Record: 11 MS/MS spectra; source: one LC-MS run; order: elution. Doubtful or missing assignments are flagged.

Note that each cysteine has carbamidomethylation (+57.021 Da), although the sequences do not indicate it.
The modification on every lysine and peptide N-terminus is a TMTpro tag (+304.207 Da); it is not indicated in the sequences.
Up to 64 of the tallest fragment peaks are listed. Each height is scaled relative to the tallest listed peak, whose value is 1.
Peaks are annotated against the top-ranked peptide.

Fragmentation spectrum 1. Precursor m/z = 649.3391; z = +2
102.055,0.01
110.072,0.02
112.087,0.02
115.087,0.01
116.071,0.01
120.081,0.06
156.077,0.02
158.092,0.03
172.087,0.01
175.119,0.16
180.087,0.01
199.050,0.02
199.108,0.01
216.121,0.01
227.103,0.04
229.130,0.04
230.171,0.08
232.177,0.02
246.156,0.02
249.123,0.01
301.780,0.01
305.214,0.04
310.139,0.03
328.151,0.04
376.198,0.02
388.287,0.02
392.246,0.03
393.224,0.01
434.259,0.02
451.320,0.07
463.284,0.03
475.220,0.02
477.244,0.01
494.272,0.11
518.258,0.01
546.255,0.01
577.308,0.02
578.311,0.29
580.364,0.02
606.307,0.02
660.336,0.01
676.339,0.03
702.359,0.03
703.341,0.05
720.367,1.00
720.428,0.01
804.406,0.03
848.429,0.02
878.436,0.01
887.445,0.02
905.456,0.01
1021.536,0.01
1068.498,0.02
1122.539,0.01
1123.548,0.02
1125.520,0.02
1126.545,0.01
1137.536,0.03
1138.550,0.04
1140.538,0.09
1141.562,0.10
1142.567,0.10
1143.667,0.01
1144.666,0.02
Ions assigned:
m/z 175.119: y1
m/z 246.156: y2
m/z 393.224: y3
m/z 494.272: y4
m/z 720.367: y6
m/z 392.246: b1
m/z 463.284: b2
m/z 578.311: b3
m/z 804.406: b5
m/z 905.456: b6
m/z 158.092: y1-17
m/z 229.130: y2-17
m/z 376.198: y3-17
m/z 477.244: y4-17
m/z 702.359: y6-18
m/z 703.341: y6-17
m/z 887.445: b6-18
m/z 199.108: internal PE-28
m/z 227.103: internal PE
m/z 249.123: internal TF
m/z 310.139: internal PET-18
m/z 328.151: internal PET
m/z 475.220: internal PETF
m/z 546.255: internal PETFA
m/z 102.055: Imm-E
m/z 112.087: Imm-R-17
m/z 120.081: Imm-F
m/z 305.214: tag ion
Peptide: SADPETFAR [confident]
PTMs: only the fixed ones | Elemental formula: C50[13C]7H89N13[15N]2O19 | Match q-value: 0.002 | Order not shown by the fragments: P4-E5

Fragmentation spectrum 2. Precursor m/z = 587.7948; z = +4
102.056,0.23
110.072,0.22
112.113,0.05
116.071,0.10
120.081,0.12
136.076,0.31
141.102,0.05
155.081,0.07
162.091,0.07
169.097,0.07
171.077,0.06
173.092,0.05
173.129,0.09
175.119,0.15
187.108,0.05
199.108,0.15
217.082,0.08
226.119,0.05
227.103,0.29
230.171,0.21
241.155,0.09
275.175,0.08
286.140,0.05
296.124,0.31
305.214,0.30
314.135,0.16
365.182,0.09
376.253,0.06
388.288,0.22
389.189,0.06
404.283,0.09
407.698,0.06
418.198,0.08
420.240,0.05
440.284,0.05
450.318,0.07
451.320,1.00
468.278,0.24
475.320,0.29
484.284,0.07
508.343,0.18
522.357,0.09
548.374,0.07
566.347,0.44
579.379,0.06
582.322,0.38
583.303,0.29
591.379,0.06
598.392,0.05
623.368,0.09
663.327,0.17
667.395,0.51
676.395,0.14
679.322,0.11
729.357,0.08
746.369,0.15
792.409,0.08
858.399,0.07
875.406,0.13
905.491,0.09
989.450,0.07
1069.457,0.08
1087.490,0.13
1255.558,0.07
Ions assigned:
m/z 451.320: y1
m/z 566.347: y2
m/z 667.395: y3
m/z 468.278: b1
m/z 582.322: b2
m/z 729.357: b3
m/z 858.399: b4
m/z 1255.558: b9
m/z 875.406: y14-17^2
m/z 1069.457: b7-18
m/z 440.284: a1
m/z 226.119: internal GPA
m/z 296.124: internal PES-18
m/z 314.135: internal PES
m/z 102.056: Imm-E
m/z 136.076: Imm-Y
m/z 305.214: tag ion
Peptide: YNM[Oxidation]EN[Deamidated]GGPAPESITDK [fairly confident]
PTMs: oxidation on M3 and deamidation on N5 | Elemental formula: C88[13C]14H160N20[15N]4O36S | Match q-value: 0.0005 | Order not shown by the fragments: N5-A9, P10-I13

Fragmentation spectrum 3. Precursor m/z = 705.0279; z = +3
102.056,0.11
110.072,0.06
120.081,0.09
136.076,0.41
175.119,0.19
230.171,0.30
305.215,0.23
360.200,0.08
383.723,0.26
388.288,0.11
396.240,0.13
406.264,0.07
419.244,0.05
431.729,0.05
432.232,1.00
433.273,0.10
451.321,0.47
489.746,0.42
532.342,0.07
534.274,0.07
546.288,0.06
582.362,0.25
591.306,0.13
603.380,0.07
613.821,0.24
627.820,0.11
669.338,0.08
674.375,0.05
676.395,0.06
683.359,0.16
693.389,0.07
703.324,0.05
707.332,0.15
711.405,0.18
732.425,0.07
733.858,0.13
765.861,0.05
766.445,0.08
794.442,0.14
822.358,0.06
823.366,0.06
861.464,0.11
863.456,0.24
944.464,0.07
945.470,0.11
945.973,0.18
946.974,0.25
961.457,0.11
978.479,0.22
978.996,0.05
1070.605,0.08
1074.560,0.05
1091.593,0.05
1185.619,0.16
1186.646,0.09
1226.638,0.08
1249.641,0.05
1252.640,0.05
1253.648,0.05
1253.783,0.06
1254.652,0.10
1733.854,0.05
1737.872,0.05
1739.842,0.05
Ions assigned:
m/z 451.321: y1
m/z 582.362: y2
m/z 711.405: y3
m/z 406.264: b1
m/z 863.456: b5
m/z 432.232: b5^2
m/z 978.479: b6
m/z 489.746: b6^2
m/z 546.288: b7^2
m/z 627.820: b8^2
m/z 765.861: b10^2
m/z 693.389: y3-18
m/z 794.442: y4-64
m/z 1185.619: y7-64
m/z 674.375: b3-17
m/z 961.457: b6-17
m/z 683.359: parent-64^3
m/z 102.056: Imm-E
m/z 136.076: Imm-Y
m/z 305.215: tag ion
Peptide: TREGN[Deamidated]DLYM[Oxidation]EMK with an M+1 precursor [tentative]

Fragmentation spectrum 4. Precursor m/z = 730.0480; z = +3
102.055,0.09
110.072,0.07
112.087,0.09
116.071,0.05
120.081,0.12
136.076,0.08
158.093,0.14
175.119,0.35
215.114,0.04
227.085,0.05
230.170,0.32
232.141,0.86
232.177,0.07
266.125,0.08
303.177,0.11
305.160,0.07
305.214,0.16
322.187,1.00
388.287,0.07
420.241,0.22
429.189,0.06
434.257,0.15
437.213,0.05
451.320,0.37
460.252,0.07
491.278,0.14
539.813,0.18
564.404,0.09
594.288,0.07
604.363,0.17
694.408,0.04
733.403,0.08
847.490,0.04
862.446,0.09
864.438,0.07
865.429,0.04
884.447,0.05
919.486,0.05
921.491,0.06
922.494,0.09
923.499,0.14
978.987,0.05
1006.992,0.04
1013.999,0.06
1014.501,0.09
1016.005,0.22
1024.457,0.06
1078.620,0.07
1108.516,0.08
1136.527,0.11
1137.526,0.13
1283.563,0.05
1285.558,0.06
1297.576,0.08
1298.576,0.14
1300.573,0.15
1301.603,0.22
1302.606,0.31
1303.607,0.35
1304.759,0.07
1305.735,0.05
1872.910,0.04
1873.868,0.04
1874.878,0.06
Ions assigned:
m/z 175.119: y1
m/z 232.141: y2
m/z 460.252: y4
m/z 1078.620: y7
m/z 539.813: y7^2
m/z 420.241: b1
m/z 491.278: b2
m/z 604.363: b3
m/z 733.403: b4
m/z 862.446: b5
m/z 1108.516: b7
m/z 158.093: y1-17
m/z 215.114: y2-17
m/z 102.055: Imm-E
m/z 112.087: Imm-R-17
m/z 305.214: tag ion
Peptide: DAIEEMN[Deamidated]GKELDGR with an M+2 precursor [fairly confident]
PTMs: deamidation on N7 | Elemental formula: C79[13C]14H154N20[15N]4O33S | Order not shown by the fragments: M6-N7, G8-E10, L11-D12

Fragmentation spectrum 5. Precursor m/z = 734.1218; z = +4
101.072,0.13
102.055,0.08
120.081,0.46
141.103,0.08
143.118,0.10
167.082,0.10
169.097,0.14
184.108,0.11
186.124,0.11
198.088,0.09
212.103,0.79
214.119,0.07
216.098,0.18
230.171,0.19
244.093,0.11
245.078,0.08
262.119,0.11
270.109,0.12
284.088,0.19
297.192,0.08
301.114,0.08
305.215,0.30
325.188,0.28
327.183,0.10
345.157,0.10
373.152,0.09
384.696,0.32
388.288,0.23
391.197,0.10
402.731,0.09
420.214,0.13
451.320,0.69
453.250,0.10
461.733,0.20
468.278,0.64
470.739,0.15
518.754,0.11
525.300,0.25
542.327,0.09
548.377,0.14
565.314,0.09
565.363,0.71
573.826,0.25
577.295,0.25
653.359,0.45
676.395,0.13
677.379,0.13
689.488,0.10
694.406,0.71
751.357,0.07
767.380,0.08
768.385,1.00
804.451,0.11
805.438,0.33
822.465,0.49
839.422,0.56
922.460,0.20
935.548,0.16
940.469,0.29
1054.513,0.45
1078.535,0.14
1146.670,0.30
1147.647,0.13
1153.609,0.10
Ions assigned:
m/z 451.320: y1
m/z 565.363: y2
m/z 694.406: y3
m/z 822.465: y4
m/z 935.548: y5
m/z 573.826: y7^2
m/z 468.278: b1
m/z 525.300: b2
m/z 653.359: b3
m/z 768.385: b4
m/z 839.422: b5
m/z 940.469: b6
m/z 1054.513: b7
m/z 676.395: y3-18
m/z 677.379: y3-17
m/z 804.451: y4-18
m/z 805.438: y4-17
m/z 402.731: y4-18^2
m/z 565.314: y7-17^2
m/z 751.357: b4-17
m/z 922.460: b6-18
m/z 141.103: internal AP-28
m/z 169.097: internal AP
m/z 184.108: internal PN-28
m/z 186.124: internal NV-28
m/z 198.088: internal TN-18
m/z 212.103: internal PN
m/z 214.119: internal NV
m/z 216.098: internal TN
m/z 244.093: internal QD
m/z 245.078: internal DE
m/z 262.119: internal GGF
m/z 301.114: internal GQD
m/z 325.188: internal PNI
m/z 101.072: Imm-Q
m/z 102.055: Imm-E
m/z 120.081: Imm-F
m/z 305.215: tag ion
Peptide: YGQDATNVGDEGGFAPNIQENK with an M+1 precursor [confident]
PTMs: only the fixed ones | Elemental formula: C114[13C]14H196N30[15N]4O44 | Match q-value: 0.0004 | Order not shown by the fragments: V8-A15, P16-N17

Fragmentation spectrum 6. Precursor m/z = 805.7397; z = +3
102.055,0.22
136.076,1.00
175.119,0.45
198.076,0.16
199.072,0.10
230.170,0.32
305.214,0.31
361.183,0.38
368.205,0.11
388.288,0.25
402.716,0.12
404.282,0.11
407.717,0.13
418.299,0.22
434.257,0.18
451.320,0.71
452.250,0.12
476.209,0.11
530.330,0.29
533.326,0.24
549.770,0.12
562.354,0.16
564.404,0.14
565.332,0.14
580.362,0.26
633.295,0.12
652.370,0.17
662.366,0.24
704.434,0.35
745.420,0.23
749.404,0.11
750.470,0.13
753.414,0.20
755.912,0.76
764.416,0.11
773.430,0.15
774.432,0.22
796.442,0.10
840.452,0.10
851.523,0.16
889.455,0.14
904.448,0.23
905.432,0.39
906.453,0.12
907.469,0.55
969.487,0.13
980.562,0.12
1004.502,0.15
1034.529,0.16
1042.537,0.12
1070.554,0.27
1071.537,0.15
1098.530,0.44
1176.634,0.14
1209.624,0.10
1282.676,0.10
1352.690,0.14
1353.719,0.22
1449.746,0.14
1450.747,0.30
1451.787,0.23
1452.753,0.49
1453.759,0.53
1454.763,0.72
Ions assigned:
m/z 175.119: y1
m/z 361.183: y3
m/z 476.209: y4
m/z 905.432: y9
m/z 1004.502: y10
m/z 452.250: b1
m/z 565.332: b2
m/z 652.370: b3
m/z 753.414: b4
m/z 840.452: b5
m/z 969.487: b6
m/z 1098.530: b7
m/z 1034.529: b7-64
m/z 102.055: Imm-E
m/z 305.214: tag ion
Peptide: M[Oxidation]ISTSEEIAQVGTISAN[Deamidated]GER with an M+1 precursor [fairly confident]
PTMs: oxidation on M1 and deamidation on N17 | Elemental formula: C93[13C]7H169N25[15N]2O39S | Order not shown by the fragments: I8-Q10, G12-A16, G18-E19

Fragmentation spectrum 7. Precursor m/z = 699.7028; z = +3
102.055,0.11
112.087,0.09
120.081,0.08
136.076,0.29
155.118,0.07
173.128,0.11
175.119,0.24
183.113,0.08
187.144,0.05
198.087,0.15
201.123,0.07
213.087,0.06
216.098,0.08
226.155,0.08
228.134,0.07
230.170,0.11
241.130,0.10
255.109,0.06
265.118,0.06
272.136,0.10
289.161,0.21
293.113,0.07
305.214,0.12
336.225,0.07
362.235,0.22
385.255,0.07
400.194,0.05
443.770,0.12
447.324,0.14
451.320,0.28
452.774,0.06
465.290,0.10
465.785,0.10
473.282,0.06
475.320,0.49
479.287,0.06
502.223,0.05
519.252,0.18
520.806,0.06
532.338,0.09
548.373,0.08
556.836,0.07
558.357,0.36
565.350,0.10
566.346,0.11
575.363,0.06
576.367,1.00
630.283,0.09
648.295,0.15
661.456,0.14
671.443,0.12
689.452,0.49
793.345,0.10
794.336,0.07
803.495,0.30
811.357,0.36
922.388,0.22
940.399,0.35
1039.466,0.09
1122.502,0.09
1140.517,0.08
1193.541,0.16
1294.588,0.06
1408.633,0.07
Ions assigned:
m/z 175.119: y1
m/z 289.161: y2
m/z 519.252: y4
m/z 648.295: y5
m/z 811.357: y6
m/z 940.399: y7
m/z 1039.466: y8
m/z 1140.517: y9
m/z 1294.588: y11
m/z 1408.633: y12
m/z 362.235: b1
m/z 475.320: b2
m/z 576.367: b3
m/z 689.452: b4
m/z 803.495: b5
m/z 272.136: y2-17
m/z 400.194: y3-18
m/z 502.223: y4-17
m/z 630.283: y5-18
m/z 793.345: y6-18
m/z 794.336: y6-17
m/z 922.388: y7-18
m/z 1122.502: y9-18
m/z 1193.541: y10-18
m/z 558.357: b3-18
m/z 671.443: b4-18
m/z 447.324: a2
m/z 548.373: a3
m/z 661.456: a4
m/z 173.128: internal TV-28
m/z 183.113: internal TV-18
m/z 198.087: internal NT[Dehydrated]
m/z 201.123: internal TV
m/z 228.134: internal IN
m/z 265.118: internal EY-28
m/z 293.113: internal EY
m/z 102.055: Imm-E
m/z 112.087: Imm-R-17
m/z 136.076: Imm-Y
m/z 305.214: tag ion
Peptide: GITINT[Dehydrated]ATVEYETENR [leaning] or GITINTAT[Dehydrated]VEYETENR [doubtful]
The site of the modification is ambiguous.

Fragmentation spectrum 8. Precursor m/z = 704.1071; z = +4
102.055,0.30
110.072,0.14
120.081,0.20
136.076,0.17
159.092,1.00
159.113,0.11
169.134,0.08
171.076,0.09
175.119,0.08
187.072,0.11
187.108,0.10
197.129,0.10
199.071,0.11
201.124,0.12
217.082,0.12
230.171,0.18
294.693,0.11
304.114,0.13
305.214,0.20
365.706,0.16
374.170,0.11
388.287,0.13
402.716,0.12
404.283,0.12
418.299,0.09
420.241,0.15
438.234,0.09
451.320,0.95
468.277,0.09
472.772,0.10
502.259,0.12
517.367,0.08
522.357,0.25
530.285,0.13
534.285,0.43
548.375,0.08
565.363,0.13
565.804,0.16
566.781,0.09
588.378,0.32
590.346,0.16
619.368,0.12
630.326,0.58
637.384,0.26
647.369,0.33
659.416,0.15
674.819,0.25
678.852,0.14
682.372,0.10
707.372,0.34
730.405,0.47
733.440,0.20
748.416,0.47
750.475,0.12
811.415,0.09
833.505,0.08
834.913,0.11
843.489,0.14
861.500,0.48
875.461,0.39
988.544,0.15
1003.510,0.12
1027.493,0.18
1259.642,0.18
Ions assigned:
m/z 451.320: y1
m/z 588.378: y2
m/z 294.693: y2^2
m/z 659.416: y3
m/z 1003.510: y7
m/z 502.259: y7^2
m/z 566.781: y8^2
m/z 674.819: y10^2
m/z 420.241: b1
m/z 534.285: b2
m/z 647.369: b3
m/z 748.416: b4
m/z 861.500: b5
m/z 730.405: b4-18
m/z 843.489: b5-18
m/z 619.368: a3
m/z 833.505: a5
m/z 187.072: internal EG
m/z 199.071: internal SE-18
m/z 201.124: internal IS
m/z 217.082: internal SE
m/z 304.114: internal TSD
m/z 102.055: Imm-E
m/z 110.072: Imm-H
m/z 159.092: Imm-W
m/z 305.214: tag ion
Peptide: DNLTLWTSDISEEGGDDAHK with an M+2 precursor [confident]
PTMs: only the fixed ones | Elemental formula: C108[13C]14H189N27[15N]4O44 | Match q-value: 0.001 | Order not shown by the fragments: W6-I10, S11-E12, G14-D17

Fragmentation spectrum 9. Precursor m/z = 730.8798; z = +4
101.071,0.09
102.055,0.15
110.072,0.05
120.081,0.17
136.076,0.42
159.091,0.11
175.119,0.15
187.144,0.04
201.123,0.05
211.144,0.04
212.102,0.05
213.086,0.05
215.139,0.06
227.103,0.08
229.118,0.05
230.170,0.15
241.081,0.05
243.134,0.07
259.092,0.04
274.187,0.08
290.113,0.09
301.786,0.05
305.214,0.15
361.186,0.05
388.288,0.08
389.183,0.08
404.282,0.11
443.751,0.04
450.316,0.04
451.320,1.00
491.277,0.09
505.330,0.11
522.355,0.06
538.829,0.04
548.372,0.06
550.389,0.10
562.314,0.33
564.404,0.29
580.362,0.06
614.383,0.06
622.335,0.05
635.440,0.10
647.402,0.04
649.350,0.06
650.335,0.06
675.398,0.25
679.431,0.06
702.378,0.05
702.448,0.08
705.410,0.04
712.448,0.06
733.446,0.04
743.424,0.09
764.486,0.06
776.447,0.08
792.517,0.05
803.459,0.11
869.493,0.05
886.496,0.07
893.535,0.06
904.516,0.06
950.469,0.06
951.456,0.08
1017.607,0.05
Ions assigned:
m/z 451.320: y1
m/z 564.404: y2
m/z 635.440: y3
m/z 764.486: y4
m/z 893.535: y5
m/z 491.277: b2
m/z 562.314: b3
m/z 675.398: b4
m/z 803.459: b5
m/z 904.516: b6
m/z 274.187: y2-17^2
m/z 886.496: b6-18
m/z 647.402: a4
m/z 187.144: internal TI-28
m/z 201.123: internal ID-28
m/z 215.139: internal TI
m/z 229.118: internal ID
m/z 241.081: internal EE-18
m/z 243.134: internal LE
m/z 259.092: internal EE
m/z 101.071: Imm-Q
m/z 102.055: Imm-E
m/z 136.076: Imm-Y
m/z 305.214: tag ion
Peptide: GEAIQTIDM[Oxidation]NQDNYLEEAIK with an M+1 precursor [fairly confident]
PTMs: oxidation on M9 | Elemental formula: C113[13C]14H205N27[15N]4O44S | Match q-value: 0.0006 | Order not shown by the fragments: G1-E2, I7-L15

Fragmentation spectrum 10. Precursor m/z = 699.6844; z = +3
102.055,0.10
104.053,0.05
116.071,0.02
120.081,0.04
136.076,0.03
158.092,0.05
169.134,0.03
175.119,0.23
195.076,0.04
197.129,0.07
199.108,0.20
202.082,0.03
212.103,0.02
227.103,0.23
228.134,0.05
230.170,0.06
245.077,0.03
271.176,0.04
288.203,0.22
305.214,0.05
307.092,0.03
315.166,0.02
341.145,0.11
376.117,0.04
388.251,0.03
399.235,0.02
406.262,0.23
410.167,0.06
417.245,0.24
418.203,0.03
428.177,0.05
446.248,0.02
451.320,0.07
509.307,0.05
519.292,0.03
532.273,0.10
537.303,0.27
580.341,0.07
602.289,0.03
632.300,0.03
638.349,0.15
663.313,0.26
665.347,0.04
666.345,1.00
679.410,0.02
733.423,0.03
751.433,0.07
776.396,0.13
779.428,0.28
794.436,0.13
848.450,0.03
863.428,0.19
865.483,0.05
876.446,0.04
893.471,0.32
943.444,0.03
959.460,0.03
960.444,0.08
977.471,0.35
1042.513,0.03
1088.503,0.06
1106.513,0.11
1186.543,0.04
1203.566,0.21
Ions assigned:
m/z 175.119: y1
m/z 288.203: y2
m/z 417.245: y3
m/z 532.273: y4
m/z 663.313: y5
m/z 776.396: y6
m/z 863.428: y7
m/z 977.471: y8
m/z 1106.513: y9
m/z 1203.566: y10
m/z 602.289: y10^2
m/z 406.262: b1
m/z 537.303: b2
m/z 666.345: b3
m/z 779.428: b4
m/z 893.471: b5
m/z 158.092: y1-17
m/z 271.176: y2-17
m/z 399.235: y3-18
m/z 959.460: y8-18
m/z 960.444: y8-17
m/z 1088.503: y9-18
m/z 1186.543: y10-17
m/z 519.292: b2-18
m/z 876.446: b5-17
m/z 509.307: a2
m/z 638.349: a3
m/z 751.433: a4
m/z 199.108: internal PE-28
m/z 202.082: internal NS
m/z 212.103: internal NP
m/z 227.103: internal PE
m/z 228.134: internal IN
m/z 245.077: internal DE
m/z 315.166: internal NSI
m/z 341.145: internal NPE
m/z 376.117: internal MDE
m/z 428.177: internal PENS
m/z 102.055: Imm-E
m/z 104.053: Imm-M
m/z 305.214: tag ion
Peptide: TMEINPENSIMDELR with an M+1 precursor [confident]
PTMs: only the fixed ones | Elemental formula: C81[13C]7H147N21[15N]2O31S2 | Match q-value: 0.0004 | Order not shown by the fragments: none

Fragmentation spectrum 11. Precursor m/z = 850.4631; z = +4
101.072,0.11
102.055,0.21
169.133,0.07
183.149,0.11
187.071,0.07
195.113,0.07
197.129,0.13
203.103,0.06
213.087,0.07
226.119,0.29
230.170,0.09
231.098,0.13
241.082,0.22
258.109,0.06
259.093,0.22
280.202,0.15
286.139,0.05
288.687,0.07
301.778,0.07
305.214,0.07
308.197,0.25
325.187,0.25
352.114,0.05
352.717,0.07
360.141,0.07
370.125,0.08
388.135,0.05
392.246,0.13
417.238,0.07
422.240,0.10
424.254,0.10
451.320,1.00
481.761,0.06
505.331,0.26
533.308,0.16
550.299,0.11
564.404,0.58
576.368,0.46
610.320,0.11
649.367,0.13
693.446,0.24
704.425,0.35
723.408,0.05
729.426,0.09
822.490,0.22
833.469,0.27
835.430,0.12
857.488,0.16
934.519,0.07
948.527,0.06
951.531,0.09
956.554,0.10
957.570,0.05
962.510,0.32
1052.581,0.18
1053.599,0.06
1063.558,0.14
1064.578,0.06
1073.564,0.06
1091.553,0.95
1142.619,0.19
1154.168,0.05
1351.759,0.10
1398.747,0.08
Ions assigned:
m/z 451.320: y1
m/z 564.404: y2
m/z 693.446: y3
m/z 822.490: y4
m/z 951.531: y5
m/z 1052.581: y6
m/z 392.246: b1
m/z 505.331: b2
m/z 576.368: b3
m/z 704.425: b4
m/z 833.469: b5
m/z 962.510: b6
m/z 1091.553: b7
m/z 1398.747: b10
m/z 934.519: a6
m/z 1063.558: a7
m/z 169.133: internal PV-28
m/z 187.071: internal GE
m/z 195.113: internal PP
m/z 197.129: internal PV
m/z 203.103: internal TE-28
m/z 213.087: internal TE-18
m/z 226.119: internal PQ
m/z 231.098: internal TE
m/z 241.082: internal EE-18
m/z 258.109: internal QE
m/z 259.093: internal EE
m/z 286.139: internal VGE
m/z 308.197: internal PPI
m/z 325.187: internal QPV
m/z 360.141: internal TEE
m/z 370.125: internal EEE-18
m/z 388.135: internal EEE
m/z 422.240: internal PQPV
m/z 424.254: internal PVQV
m/z 533.308: internal PPIPQ
m/z 550.299: internal PQPVQ
m/z 610.320: internal PVQVGE
m/z 649.367: internal PQPVQV
m/z 101.072: Imm-Q
m/z 102.055: Imm-E
m/z 305.214: tag ion
Peptide: SLAQEEEPPIPQPVQVGEITEEELK with an M+1 precursor [confident]
PTMs: only the fixed ones | Elemental formula: C138[13C]14H247N31[15N]4O51 | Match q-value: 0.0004 | Order not shown by the fragments: P8-I10, P11-I19

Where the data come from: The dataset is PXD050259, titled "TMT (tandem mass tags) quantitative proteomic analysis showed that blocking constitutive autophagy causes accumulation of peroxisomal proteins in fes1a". Organism of origin: Arabidopsis thaliana. Sample conditions: material: seedlings; medium: MS solid medium. The protein sample was treated with trypsin for digestion. Fragmentation by HCD; spectra measured on Q Exactive HF.